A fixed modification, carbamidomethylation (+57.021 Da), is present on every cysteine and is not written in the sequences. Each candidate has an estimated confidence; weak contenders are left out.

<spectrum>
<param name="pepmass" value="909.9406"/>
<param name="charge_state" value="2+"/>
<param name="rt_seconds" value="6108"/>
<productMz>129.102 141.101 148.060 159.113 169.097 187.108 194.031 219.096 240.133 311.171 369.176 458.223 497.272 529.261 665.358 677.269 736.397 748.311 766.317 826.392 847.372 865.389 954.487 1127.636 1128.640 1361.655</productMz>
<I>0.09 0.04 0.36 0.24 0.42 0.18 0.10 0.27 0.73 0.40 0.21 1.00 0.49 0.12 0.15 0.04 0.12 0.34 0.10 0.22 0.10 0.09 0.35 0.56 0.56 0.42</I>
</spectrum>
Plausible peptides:
#1 SVSYEEAVKPAEAPAAAE	fairly confident, 90%
Mods: none | Elemental formula: C79H123N19O30 | Theoretical neutral mass: 1817.8683 Da | Explained intensity: 71% | Bonds covered: 8 of 17 | Protein match: Trigger factor (tig, Q88KJ1) | Location: 420-437 | Protein's organism: Pseudomonas putida | Neutral mass: 1817.867 Da
Annotated peaks:
148.06 y1
159.11 a2
169.10 b2-H2O
187.11 b2
219.10 y2
240.13 int. APA
311.17 int. APAA
369.18 int. PAEA
458.22 y5
529.26 y6
748.31 b7-H2O
766.32 b7
826.39 y9
865.39 b8
954.49 y10
1361.66 b13

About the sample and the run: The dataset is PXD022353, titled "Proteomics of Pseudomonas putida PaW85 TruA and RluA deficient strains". Derived from Pseudomonas putida KT2440. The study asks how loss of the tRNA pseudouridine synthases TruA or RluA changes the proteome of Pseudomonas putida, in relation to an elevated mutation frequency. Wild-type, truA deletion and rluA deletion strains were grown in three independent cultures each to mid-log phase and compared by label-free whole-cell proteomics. Recorded for this sample: strain: PaW85 (KT2440 isogenic); material: whole cells; genotype: truA deletion; medium: M9 glucose + casamino acids; time: mid-log phase. The proteins were cleaved with trypsin. Measured on LTQ Orbitrap XL.